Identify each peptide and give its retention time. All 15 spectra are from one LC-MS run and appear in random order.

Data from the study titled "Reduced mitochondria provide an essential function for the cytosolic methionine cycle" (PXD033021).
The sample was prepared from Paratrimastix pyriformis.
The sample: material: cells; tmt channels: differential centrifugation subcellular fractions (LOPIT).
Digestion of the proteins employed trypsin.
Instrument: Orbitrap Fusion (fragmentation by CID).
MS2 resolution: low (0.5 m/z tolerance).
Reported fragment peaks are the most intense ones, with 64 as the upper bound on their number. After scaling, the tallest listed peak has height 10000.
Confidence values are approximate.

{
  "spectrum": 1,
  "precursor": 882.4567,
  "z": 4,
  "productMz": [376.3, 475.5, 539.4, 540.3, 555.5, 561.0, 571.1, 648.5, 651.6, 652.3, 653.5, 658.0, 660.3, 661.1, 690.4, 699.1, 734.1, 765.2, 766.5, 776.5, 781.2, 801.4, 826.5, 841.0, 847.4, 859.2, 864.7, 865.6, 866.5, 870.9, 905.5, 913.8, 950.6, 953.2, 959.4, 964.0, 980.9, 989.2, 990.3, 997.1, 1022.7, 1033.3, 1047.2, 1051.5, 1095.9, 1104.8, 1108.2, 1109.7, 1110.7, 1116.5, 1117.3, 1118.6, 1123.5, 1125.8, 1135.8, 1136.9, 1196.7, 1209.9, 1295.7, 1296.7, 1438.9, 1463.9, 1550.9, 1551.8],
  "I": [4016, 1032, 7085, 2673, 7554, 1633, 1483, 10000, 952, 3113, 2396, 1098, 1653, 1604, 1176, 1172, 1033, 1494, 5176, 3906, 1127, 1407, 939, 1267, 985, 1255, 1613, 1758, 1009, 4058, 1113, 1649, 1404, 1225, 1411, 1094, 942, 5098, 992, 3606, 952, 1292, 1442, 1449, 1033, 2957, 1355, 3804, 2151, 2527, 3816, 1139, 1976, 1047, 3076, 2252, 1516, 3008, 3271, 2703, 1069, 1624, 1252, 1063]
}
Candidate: [+229.1629]-FLYLLAGQC[+57.0215]PASPDNESDPLPSC[+57.0215]LLYK[+229.1629]
Assignment confidence: almost certain, 99%
Matched peaks: 376.3 is y1; 539.4 is y2; 652.3 is y3; 1109.7 is y7; 555.5 is y7(2+); 989.2 is y15(2+); 1116.5 is y18(2+); 1196.7 is y19(2+); 766.5 is b4; 950.6 is b6; 1135.8 is b8; 1295.7 is b9; 648.5 is b9(2+); 1463.9 is b11; 1550.9 is b12; 1047.2 is b17(2+); 1104.8 is b18(2+); 1209.9 is b20(2+); 1118.6 is b8-NH3; 540.3 is y2+i; 1110.7 is y7+i; 1136.9 is b8+i; 1296.7 is b9+i; 1551.8 is b12+i
tR = 172.4 min

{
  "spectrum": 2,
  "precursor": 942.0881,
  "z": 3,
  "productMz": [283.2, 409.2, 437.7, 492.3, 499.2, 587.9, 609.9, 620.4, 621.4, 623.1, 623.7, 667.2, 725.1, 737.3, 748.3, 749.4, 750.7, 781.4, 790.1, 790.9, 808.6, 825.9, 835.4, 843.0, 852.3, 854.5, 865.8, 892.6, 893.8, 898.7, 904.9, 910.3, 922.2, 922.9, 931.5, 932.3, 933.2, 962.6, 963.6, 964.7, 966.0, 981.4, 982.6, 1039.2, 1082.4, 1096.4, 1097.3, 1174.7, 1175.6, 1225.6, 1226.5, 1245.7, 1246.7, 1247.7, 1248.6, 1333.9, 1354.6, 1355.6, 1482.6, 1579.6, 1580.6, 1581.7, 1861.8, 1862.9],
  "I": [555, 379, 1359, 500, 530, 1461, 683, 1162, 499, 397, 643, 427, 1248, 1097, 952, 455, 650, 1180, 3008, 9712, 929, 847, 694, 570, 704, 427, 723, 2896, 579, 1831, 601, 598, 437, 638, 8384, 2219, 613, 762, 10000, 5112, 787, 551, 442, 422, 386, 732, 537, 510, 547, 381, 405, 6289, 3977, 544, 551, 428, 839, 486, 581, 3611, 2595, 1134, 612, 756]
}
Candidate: [+229.1629]-VYQQSGAPGGAPGAEEDEDTHHDDL
Assignment confidence: almost certain, 99%
Matched peaks: 499.2 is y4; 737.3 is y6; 852.3 is y7; 981.4 is y8; 1096.4 is y9; 1225.6 is y10; 1354.6 is y11; 1482.6 is y13; 1579.6 is y14; 790.1 is y14(2+); 825.9 is y15(2+); 854.5 is y16(2+); 1861.8 is y18; 931.5 is y18(2+); 1039.2 is y21(2+); 1248.6 is y24(2+); 492.3 is b2; 620.4 is b3; 748.3 is b4; 963.6 is b7; 1174.7 is b10; 587.9 is b10(2+); 1245.7 is b11; 898.7 is b24(3+); 781.4 is y14-H2O(2+); 892.6 is b6 or b24-H2O(3+); 621.4 is b3+i; 749.4 is b4+i; 964.7 is b7+i; 982.6 is y8+i; 1097.3 is y9+i; 1246.7 is b11+i; 1355.6 is y11+i; 1580.6 is y14+i; 1862.9 is y18+i
tR = 72.6 min

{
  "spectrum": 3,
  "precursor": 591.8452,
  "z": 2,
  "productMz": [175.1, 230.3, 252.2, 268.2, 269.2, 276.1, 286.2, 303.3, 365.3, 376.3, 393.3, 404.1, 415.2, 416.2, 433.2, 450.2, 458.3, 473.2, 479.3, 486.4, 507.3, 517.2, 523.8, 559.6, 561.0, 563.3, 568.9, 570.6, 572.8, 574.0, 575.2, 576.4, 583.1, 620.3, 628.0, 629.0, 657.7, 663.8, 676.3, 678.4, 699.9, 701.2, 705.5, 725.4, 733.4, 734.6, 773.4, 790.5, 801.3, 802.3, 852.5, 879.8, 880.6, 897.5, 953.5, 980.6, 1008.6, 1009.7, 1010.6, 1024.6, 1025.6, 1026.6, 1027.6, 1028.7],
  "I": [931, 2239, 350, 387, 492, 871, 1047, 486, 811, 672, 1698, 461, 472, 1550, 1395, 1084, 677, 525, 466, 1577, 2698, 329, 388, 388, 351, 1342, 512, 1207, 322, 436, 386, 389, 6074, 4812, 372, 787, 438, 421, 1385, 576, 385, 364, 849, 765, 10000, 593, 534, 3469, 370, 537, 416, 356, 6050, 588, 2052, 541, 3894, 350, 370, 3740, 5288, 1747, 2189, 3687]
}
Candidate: [+229.1629]-YNLLFQR
Assignment confidence: almost certain, 99%
Matched peaks: 175.1 is y1; 303.3 is y2; 450.2 is y3; 563.3 is y4; 676.3 is y5; 790.5 is y6; 393.3 is b1; 507.3 is b2; 620.3 is b3; 733.4 is b4; 880.6 is b5; 1008.6 is b6; 286.2 is y2-NH3; 433.2 is y3-NH3; 773.4 is y6-NH3; 365.3 is a1; 479.3 is a2; 852.5 is a5; 980.6 is a6; 583.1 is precursor-H2O(2+); 1009.7 is b6+i
tR = 101.2 min

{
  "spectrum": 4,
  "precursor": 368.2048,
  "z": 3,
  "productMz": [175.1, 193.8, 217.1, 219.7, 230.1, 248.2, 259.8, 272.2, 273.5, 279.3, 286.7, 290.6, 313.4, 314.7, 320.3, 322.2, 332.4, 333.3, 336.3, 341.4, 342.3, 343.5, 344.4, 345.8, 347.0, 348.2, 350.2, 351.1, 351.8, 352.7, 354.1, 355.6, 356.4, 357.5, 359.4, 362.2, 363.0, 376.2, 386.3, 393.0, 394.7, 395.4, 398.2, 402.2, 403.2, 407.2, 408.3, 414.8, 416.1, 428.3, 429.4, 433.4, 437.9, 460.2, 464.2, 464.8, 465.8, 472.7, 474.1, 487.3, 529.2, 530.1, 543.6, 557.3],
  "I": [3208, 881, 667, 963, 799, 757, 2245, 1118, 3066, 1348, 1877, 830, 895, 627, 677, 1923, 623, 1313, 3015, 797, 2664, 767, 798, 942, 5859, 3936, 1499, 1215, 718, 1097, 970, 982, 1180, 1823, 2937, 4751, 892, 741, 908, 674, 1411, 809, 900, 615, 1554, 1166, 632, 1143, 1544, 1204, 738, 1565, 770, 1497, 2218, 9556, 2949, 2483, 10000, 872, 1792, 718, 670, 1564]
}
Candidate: [+229.1629]-RC[+57.0215]PGLDR
Assignment confidence: highly likely, 95%
Matched peaks: 175.1 is y1; 403.2 is y3; 460.2 is y4; 557.3 is y5; 279.3 is y5(2+); 359.4 is y6(2+); 386.3 is b1; 193.8 is b1(2+); 273.5 is b2(2+); 407.2 is b5(2+); 464.8 is b6(2+); 362.2 is precursor-H2O(3+)
tR = 32.6 min

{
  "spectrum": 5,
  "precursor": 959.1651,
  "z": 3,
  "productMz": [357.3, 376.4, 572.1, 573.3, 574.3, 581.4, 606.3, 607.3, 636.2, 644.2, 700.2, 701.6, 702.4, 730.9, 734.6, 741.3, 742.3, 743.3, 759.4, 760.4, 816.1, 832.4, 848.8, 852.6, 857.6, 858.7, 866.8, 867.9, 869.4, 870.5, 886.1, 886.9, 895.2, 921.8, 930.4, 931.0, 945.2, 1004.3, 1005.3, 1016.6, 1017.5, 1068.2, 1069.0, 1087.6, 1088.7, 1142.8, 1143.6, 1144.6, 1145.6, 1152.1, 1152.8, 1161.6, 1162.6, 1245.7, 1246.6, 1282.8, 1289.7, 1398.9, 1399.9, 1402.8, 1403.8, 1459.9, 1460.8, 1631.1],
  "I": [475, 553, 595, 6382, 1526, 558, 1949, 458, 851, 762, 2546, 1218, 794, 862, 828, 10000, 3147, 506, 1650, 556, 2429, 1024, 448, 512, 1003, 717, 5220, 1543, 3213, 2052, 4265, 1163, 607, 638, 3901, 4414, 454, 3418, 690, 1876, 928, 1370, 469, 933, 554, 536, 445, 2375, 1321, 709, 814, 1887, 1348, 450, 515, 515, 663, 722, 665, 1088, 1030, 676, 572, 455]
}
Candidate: [+229.1629]-TFGAPEETVQLDLTGAFQPAPGPFR
Assignment confidence: almost certain, 99%
Matched peaks: 573.3 is y5; 644.2 is y6; 741.3 is y7; 869.4 is y8; 1016.6 is y9; 1087.6 is y10; 1144.6 is y11; 1245.7 is y12; 606.3 is b4; 832.4 is b6; 1161.6 is b9; 1289.7 is b10; 1402.8 is b11; 759.4 is b12(2+); 816.1 is b13(2+); 866.8 is b14(2+); 895.2 is b15(2+); 930.4 is b16(2+); 1004.3 is b17(2+); 1068.2 is b18(2+); 1152.1 is b20(2+); 857.6 is b14-H2O(2+); 886.1 is b15-H2O(2+); 574.3 is y5+i; 607.3 is b4+i; 742.3 is y7+i; 870.5 is y8+i; 1017.5 is y9+i; 1088.7 is y10+i; 1145.6 is y11+i; 1162.6 is b9+i; 1403.8 is b11+i
tR = 153.0 min

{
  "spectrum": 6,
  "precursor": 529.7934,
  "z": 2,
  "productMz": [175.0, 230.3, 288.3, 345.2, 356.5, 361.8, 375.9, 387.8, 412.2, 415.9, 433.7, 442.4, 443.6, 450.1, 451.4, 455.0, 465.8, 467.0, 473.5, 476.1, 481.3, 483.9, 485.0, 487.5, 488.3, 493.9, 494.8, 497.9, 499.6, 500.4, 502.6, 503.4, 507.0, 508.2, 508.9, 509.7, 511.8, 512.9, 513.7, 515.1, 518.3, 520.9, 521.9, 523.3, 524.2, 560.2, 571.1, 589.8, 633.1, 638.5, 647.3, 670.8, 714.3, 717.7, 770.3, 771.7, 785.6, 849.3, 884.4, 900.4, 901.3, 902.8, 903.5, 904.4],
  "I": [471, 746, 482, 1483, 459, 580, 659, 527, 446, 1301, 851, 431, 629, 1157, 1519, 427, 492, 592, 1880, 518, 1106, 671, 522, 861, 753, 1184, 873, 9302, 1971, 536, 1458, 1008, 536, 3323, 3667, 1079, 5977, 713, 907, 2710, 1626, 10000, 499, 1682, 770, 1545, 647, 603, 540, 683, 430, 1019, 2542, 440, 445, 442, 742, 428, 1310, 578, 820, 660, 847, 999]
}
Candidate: [+229.1629]-DQSPQVR
Assignment confidence: highly likely, 85%
Matched peaks: 175.0 is y1; 714.3 is y6; 345.2 is b1; 560.2 is b3; 785.6 is b5; 884.4 is b6; 520.9 is precursor-H2O(2+)
tR = 33.7 min

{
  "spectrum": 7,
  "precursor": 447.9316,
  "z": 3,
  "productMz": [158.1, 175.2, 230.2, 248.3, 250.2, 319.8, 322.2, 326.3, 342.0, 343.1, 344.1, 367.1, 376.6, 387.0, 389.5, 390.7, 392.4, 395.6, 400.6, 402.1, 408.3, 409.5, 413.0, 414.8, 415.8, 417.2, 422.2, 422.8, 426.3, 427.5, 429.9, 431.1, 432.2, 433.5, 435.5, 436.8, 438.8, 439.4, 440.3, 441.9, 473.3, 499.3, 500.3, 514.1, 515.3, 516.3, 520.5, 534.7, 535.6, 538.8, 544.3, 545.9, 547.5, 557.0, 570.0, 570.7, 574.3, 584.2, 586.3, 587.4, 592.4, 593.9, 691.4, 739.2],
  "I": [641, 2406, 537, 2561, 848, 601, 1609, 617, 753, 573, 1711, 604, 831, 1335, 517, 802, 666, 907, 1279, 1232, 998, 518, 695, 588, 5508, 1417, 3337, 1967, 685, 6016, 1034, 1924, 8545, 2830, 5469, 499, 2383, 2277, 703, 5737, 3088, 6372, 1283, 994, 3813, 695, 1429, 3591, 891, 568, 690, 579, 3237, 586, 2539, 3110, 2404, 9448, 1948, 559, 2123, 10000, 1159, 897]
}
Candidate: [+229.1629]-NEITRPGAVR
Assignment confidence: almost certain, 98%
Matched peaks: 175.2 is y1; 402.1 is y4; 250.2 is y5(2+); 435.5 is y8(2+); 344.1 is b1; 473.3 is b2; 586.3 is b3; 422.2 is b5(2+); 534.7 is b8(2+); 584.2 is b9(2+); 158.1 is y1-NH3; 499.3 is y5 or b7(2+); 441.9 is precursor-H2O(3+); 587.4 is b3+i
tR = 41.6 min

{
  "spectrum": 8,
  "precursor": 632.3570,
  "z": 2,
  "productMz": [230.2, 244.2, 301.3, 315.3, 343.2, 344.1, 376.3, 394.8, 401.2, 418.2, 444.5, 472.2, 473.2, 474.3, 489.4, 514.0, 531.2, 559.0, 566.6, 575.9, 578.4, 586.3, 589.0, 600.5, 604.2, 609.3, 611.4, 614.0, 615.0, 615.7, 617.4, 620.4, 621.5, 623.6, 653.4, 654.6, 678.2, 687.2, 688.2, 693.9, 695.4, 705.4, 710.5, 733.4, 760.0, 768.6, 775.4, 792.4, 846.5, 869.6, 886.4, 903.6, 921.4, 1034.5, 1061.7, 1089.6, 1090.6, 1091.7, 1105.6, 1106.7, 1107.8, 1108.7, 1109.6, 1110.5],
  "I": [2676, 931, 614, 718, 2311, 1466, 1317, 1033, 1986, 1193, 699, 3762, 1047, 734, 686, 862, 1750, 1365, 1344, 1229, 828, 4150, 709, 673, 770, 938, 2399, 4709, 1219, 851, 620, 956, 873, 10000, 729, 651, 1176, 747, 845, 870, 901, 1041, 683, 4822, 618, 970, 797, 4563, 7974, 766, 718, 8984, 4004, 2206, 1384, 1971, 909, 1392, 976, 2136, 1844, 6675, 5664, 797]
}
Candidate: [+229.1629]-LENFLGWR
Assignment confidence: almost certain, 99%
Matched peaks: 418.2 is y3; 531.2 is y4; 792.4 is y6; 921.4 is y7; 343.2 is b1; 472.2 is b2; 586.3 is b3; 733.4 is b4; 846.5 is b5; 903.6 is b6; 1089.6 is b7; 401.2 is y3-NH3; 775.4 is y6-NH3; 886.4 is b6-NH3; 315.3 is a1; 705.4 is a4; 623.6 is precursor-H2O(2+); 473.2 is b2+i; 1090.6 is b7+i
tR = 128.0 min

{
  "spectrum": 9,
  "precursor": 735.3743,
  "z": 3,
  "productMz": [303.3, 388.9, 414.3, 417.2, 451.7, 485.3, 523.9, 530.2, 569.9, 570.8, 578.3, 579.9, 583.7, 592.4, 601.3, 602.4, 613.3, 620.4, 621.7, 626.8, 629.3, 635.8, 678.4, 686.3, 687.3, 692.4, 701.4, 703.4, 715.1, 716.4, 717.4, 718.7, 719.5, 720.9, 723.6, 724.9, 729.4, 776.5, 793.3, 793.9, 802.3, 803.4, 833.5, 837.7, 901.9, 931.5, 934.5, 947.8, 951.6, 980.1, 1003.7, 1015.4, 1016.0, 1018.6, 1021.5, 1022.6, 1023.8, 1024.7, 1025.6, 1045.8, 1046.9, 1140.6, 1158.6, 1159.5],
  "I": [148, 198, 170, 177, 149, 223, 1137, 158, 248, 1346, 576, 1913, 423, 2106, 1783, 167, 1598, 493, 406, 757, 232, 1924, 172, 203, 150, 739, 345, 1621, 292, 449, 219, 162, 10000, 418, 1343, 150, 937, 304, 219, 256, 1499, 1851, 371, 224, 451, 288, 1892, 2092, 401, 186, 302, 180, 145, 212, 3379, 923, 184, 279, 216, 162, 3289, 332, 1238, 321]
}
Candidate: [+229.1629]-LAAQYGNVHSMSDAQVGAR
Assignment confidence: almost certain, 99%
Matched peaks: 601.3 is y6; 716.4 is y7; 803.4 is y8; 934.5 is y9; 1021.5 is y10; 1158.6 is y11; 579.9 is y11(2+); 629.3 is y12(2+); 686.3 is y13(2+); 715.1 is y14(2+); 931.5 is y18(2+); 485.3 is b3; 613.3 is b4; 776.5 is b5; 833.5 is b6; 947.8 is b7; 1046.9 is b8; 523.9 is b8(2+); 592.4 is b9(2+); 635.8 is b10(2+); 701.4 is b11(2+); 802.3 is b13(2+); 901.9 is b15(2+); 951.6 is b16(2+); 1140.6 is y11-H2O; 570.8 is y11-H2O(2+); 729.4 is precursor-H2O(3+); 602.4 is y6+i; 717.4 is y7+i; 1022.6 is y10+i; 1159.5 is y11+i
tR = 73.8 min

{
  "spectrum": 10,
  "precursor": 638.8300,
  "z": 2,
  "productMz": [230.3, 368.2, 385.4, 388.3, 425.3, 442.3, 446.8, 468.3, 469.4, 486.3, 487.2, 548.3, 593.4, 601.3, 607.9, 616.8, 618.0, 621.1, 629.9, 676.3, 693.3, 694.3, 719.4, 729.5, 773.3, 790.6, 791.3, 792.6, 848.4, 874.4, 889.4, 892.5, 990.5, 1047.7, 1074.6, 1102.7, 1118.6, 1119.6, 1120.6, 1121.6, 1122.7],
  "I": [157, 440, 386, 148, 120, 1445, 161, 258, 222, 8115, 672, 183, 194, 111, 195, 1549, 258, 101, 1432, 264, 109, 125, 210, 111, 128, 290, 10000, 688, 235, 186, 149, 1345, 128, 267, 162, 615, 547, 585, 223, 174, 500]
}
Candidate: [+229.1629]-GTC[+57.0215]QDTPLR
Assignment confidence: almost certain, 99%
Matched peaks: 385.4 is y3; 486.3 is y4; 676.3 is b4; 791.3 is b5; 892.5 is b6; 1102.7 is b8; 368.2 is y3-NH3; 468.3 is y4-H2O; 629.9 is precursor-H2O(2+); 487.2 is y4+i
tR = 46.8 min

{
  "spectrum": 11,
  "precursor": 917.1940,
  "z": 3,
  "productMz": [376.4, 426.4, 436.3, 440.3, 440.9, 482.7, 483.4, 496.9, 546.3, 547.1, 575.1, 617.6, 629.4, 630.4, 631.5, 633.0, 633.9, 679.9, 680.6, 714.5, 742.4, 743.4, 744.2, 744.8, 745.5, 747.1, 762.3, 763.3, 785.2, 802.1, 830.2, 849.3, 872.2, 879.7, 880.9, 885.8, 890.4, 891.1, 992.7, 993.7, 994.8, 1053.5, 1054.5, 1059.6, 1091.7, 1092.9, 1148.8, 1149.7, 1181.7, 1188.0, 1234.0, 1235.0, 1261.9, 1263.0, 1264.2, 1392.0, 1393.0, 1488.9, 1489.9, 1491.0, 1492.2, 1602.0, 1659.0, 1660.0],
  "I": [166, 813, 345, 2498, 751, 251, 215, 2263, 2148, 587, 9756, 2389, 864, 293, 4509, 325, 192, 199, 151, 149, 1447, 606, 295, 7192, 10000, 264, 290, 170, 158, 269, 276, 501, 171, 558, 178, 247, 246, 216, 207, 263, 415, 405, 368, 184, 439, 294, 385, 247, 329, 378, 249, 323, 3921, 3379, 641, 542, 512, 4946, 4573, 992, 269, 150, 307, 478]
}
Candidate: [+229.1629]-LTGQIHLVGIPPLQYQEQEK[+229.1629]
Assignment confidence: almost certain, 99%
Matched peaks: 376.4 is y1; 890.4 is y5; 1053.5 is y6; 1181.7 is y7; 1392.0 is y9; 1488.9 is y10; 1602.0 is y11; 1659.0 is y12; 830.2 is y12(2+); 629.4 is b4; 742.4 is b5; 440.3 is b6(2+); 992.7 is b7; 496.9 is b7(2+); 1091.7 is b8; 546.3 is b8(2+); 1148.8 is b9; 575.1 is b9(2+); 1261.9 is b10; 631.5 is b10(2+); 849.3 is b14(2+); 994.8 is b16(2+); 1188.0 is b19(2+); 426.4 is b2-H2O; 483.4 is b3-H2O; 744.8 is y10(2+) or y17-H2O(3+); 630.4 is b4+i; 743.4 is b5+i; 1092.9 is b8+i; 1149.7 is b9+i; 1263.0 is b10+i; 1393.0 is y9+i; 1489.9 is y10+i
tR = 122.4 min

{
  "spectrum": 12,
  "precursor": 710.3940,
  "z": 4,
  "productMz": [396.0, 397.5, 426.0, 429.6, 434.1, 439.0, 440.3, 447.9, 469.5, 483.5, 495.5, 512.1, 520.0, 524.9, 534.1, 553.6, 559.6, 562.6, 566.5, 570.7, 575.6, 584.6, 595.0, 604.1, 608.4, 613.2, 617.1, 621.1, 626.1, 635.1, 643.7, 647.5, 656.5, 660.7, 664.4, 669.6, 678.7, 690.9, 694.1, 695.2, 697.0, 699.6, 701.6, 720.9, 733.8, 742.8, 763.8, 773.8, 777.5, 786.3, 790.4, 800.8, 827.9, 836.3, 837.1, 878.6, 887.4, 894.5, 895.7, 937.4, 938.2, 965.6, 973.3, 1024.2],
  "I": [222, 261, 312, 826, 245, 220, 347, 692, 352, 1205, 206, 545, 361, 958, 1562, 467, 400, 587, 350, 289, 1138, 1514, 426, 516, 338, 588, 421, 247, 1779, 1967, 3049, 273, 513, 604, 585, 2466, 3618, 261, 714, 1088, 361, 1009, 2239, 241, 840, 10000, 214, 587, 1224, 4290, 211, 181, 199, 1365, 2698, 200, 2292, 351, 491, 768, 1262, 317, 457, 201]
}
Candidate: [+229.1629]-RAPAPATATTTSPTPAAQQPPRPAPR
Assignment confidence: almost certain, 99%
Matched peaks: 790.4 is y7; 643.7 is y12(2+); 742.8 is y14(2+); 786.3 is y15(2+); 836.3 is y16(2+); 887.4 is y17(2+); 894.5 is b7; 965.6 is b8; 483.5 is b8(2+); 534.1 is b9(2+); 584.6 is b10(2+); 635.1 is b11(2+); 678.7 is b12(2+); 608.4 is b4-NH3
tR = 52.0 min

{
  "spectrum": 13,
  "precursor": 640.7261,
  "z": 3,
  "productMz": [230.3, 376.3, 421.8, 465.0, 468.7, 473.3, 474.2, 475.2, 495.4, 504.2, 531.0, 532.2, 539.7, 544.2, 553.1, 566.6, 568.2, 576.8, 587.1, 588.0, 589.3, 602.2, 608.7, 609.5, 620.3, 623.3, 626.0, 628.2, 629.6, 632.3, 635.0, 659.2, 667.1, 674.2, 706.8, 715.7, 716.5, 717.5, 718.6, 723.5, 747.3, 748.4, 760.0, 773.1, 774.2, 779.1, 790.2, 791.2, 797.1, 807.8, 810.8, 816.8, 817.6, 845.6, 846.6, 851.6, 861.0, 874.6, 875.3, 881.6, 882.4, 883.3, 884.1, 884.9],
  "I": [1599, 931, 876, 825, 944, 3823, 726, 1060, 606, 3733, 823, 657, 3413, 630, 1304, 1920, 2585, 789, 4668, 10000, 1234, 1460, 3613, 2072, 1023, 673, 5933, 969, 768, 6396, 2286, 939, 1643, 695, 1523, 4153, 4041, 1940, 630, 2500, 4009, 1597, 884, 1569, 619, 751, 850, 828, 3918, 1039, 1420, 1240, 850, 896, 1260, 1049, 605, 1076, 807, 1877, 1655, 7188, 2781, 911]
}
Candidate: [+229.1629]-ATETDK[+229.1629]VEIVK[+229.1629]
Assignment confidence: almost certain, 99%
Matched peaks: 376.3 is y1; 475.2 is y2; 587.1 is y6(2+); 760.0 is y9(2+); 810.8 is y10(2+); 632.3 is b4; 747.3 is b5; 553.1 is b6(2+); 602.2 is b7(2+); 667.1 is b8(2+); 723.5 is b9(2+); 773.1 is b10(2+); 635.0 is precursor-H2O(3+); 748.4 is b5+i
tR = 78.4 min

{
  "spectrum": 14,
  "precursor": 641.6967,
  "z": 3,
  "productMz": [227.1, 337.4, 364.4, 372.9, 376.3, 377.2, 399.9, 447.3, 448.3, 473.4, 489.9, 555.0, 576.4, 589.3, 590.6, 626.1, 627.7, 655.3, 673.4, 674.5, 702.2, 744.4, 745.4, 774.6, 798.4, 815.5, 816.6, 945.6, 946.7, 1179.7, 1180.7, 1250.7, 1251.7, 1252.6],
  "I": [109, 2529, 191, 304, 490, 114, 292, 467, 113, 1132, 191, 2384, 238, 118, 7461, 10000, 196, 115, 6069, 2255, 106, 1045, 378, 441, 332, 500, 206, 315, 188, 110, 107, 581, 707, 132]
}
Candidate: [+229.1629]-QAAAVGAFYAAPEAK[+229.1629]
Assignment confidence: almost certain, 99%
Matched peaks: 376.3 is y1; 447.3 is y2; 576.4 is y3; 673.4 is y4; 337.4 is y4(2+); 744.4 is y5; 372.9 is y5(2+); 815.5 is y6; 399.9 is b7(2+); 945.6 is b8; 473.4 is b8(2+); 555.0 is b9(2+); 1179.7 is b10; 590.6 is b10(2+); 1250.7 is b11; 626.1 is b11(2+); 377.2 is y1+i; 448.3 is y2+i; 745.4 is y5+i; 816.6 is y6+i; 946.7 is b8+i
tR = 97.5 min

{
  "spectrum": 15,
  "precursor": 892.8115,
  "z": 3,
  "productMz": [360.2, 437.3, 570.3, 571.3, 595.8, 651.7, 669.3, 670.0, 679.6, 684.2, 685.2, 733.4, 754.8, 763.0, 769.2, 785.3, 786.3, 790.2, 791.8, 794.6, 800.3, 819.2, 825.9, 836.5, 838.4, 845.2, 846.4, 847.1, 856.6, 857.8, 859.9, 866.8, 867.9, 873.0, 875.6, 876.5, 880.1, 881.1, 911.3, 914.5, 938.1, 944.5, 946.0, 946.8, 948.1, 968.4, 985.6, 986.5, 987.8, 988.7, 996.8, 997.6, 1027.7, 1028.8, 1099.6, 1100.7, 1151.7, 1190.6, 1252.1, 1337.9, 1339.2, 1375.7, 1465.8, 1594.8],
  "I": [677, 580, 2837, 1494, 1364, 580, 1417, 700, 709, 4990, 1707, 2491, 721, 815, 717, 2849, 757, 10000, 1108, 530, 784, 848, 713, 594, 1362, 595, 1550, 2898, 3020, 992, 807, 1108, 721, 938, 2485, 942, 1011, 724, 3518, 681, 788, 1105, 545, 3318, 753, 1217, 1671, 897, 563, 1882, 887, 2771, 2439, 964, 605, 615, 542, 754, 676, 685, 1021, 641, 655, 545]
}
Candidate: [+229.1629]-GLVDDANIYFQLLEATNPIANR
Assignment confidence: almost certain, 99%
Matched peaks: 360.2 is y3; 570.3 is y5; 684.2 is y6; 785.3 is y7; 856.6 is y8; 985.6 is y9; 800.3 is b6; 914.5 is b7; 1027.7 is b8; 1190.6 is b9; 595.8 is b9(2+); 1337.9 is b10; 669.3 is b10(2+); 1465.8 is b11; 733.4 is b11(2+); 790.2 is b12(2+); 846.4 is b13(2+); 911.3 is b14(2+); 946.8 is b15(2+); 838.4 is y8-H2O; 968.4 is y9-NH3; 873.0 is y15-H2O(2+); 685.2 is y6+i; 786.3 is y7+i; 857.8 is y8+i; 986.5 is y9+i; 1028.8 is b8+i
tR = 178.1 min